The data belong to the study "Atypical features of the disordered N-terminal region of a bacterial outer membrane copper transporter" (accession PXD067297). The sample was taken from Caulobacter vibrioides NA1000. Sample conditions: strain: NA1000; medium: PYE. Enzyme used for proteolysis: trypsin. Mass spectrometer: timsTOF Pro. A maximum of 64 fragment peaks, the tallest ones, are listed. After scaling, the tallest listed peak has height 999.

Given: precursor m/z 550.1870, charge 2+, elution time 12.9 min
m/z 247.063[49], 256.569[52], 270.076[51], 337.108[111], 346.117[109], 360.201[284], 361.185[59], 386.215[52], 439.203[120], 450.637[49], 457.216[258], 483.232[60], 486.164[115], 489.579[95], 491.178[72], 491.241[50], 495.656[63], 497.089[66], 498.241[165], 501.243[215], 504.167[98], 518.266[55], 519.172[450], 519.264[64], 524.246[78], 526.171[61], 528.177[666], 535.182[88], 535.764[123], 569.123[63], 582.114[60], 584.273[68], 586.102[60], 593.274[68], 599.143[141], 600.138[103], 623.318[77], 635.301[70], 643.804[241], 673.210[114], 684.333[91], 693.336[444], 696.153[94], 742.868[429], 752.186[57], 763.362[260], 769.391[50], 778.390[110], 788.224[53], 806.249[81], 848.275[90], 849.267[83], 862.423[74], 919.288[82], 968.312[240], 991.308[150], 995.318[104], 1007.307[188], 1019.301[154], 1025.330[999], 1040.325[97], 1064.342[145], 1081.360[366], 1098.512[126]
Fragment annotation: 518.266 (y(5)), 849.267 (y(7)), 582.114 (b(4)), 696.153 (b(5)), 386.215 (y(4)-18), 501.243 (y(5)-17), 995.318 (y(8)-17)
Sequence: SYDYNTGAR with an iron(III) ion in place of three protons (+52.911 Da); the site is not settled
P(correct): 30%
Other candidates: none
Measured neutral mass: 1098.359 Da